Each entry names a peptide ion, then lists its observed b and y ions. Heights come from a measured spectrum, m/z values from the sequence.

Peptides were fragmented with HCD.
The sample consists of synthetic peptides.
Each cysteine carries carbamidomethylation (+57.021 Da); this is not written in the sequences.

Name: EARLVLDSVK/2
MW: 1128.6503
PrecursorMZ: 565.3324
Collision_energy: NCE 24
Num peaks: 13
147.11 55 y1
246.18 9 y2
333.21 88 y3
357.19 6 b3
442.75 4 b8^2
448.24 4 y4
500.81 100 y9^2
561.32 6 y5
660.39 6 y6
682.42 4 b6
797.45 96 b7
884.48 32 b8
983.55 74 b9

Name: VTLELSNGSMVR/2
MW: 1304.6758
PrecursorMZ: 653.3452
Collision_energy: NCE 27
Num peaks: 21
175.12 13 y1
201.12 35 b2
274.19 4 y2
314.21 5 b3
405.23 3 y3
432.22 4 y8^2
443.25 27 b4
492.26 4 y4
496.75 3 y9^2
549.28 19 y5
553.29 23 y10^2
556.33 6 b5
603.81 6 y11^2
643.37 2 b6
663.32 26 y6
750.36 100 y7
814.43 2 b8
863.44 77 y8
992.48 57 y9
1105.57 39 y10
1206.61 7 y11

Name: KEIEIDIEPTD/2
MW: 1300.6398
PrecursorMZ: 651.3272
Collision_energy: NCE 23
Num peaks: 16
134.04 1 y1
235.09 5 y2
332.15 100 y3
371.23 4 b3
461.19 12 y4
485.76 2 b8^2
500.27 4 b4
534.28 3 b9^2
584.81 7 b10^2
613.36 19 b5
689.30 5 y6
728.38 4 b6
802.38 2 y7
841.47 17 b7
970.51 90 b8
1168.61 2 b10

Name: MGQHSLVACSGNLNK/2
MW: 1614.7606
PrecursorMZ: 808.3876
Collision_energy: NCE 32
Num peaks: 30
147.11 20 y1
189.07 4 b2
261.16 71 y2
317.13 17 b3
374.24 24 y3
454.19 44 b4
488.28 9 y4
492.72 3 b9^2
541.22 58 b5
545.30 17 y5
621.77 10 b12^2
632.34 34 y6
650.33 69 y12^2
654.30 53 b6
678.31 16 b13^2
742.87 13 y14^2
753.37 69 b7
792.37 38 y7
824.41 36 b8
863.40 100 y8
962.47 66 y9
984.44 20 b9
1071.47 8 b10
1075.56 52 y10
1128.49 8 b11
1162.59 91 y11
1242.54 27 b12
1299.65 21 y12
1355.62 13 b13
1469.66 6 b14

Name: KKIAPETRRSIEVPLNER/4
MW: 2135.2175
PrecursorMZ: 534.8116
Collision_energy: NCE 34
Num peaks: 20
129.10 44 b2^2
175.12 17 y1
257.20 3 b2
304.16 1 y2
314.67 8 y5^2
370.28 1 b3
418.20 3 y3
470.61 3 b12^3
490.61 30 y12^3
503.64 1 b13^3
565.98 8 y14^3
589.66 23 y15^3
606.84 1 y10^2
627.35 100 y16^3
628.34 20 y5
670.05 95 y17^3
727.41 5 y6
735.41 1 y12^2
848.46 3 y14^2
883.98 2 y15^2

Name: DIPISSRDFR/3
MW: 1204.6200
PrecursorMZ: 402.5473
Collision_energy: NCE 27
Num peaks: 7
175.12 3 y1
229.12 6 b2
322.19 45 y2
384.19 16 y6^2
440.74 19 y7^2
489.26 100 y8^2
545.80 2 y9^2

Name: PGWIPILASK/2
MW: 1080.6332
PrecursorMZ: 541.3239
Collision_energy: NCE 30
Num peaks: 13
147.11 3 y1
155.08 15 b2
234.14 6 y2
305.18 9 y3
341.16 60 b3
418.27 7 y4
454.24 20 b4
531.35 2 y5
628.40 100 y6
664.38 4 b6
741.49 18 y7
927.57 14 y8
984.59 24 y9

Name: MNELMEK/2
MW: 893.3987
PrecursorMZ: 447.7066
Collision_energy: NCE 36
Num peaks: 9
147.11 69 y1
246.09 33 b2
276.16 71 y2
375.13 17 b3
407.20 100 y3
488.22 10 b4
520.28 45 y4
649.32 25 y5
763.37 38 y6

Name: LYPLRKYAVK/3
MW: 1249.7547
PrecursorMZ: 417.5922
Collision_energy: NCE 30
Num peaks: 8
147.11 17 y1
246.18 5 y2
277.15 6 b2
317.22 2 y3
439.28 3 y7^2
480.28 1 y4
487.81 100 y8^2
569.34 11 y9^2